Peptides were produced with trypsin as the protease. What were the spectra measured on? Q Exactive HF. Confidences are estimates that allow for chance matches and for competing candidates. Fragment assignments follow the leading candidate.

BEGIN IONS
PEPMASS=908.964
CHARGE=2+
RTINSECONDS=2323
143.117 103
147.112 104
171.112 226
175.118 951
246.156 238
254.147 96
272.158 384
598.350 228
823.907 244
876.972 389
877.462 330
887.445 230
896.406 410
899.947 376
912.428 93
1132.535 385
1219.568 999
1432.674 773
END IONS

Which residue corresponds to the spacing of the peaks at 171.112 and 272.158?
Difference 101.046, in line with threonine (T) (residue mass 101.048).

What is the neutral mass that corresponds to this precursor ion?
1815.913 Da = 2 × (m/z − 1.00728).

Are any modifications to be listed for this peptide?
No.

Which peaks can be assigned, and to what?
175.118	y1
246.156	y2
896.406	y7
1132.535	y9
1219.568	y10
1432.674	y12
823.907	y14(2+)
171.112	b2
272.158	b3
598.350	b6
254.147	b3-H2O
143.117	a2
899.947	precursor-H2O(2+)

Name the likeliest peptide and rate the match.
GITINVSHVEYQTEAR, 99%

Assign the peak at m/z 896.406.
The signal at m/z 896.406 is annotated y7: the last 7 residues (EYQTEAR), charge 1+.

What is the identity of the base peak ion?
m/z 1219.568 = y10; the last 10 residues (SHVEYQTEAR), charge 1+.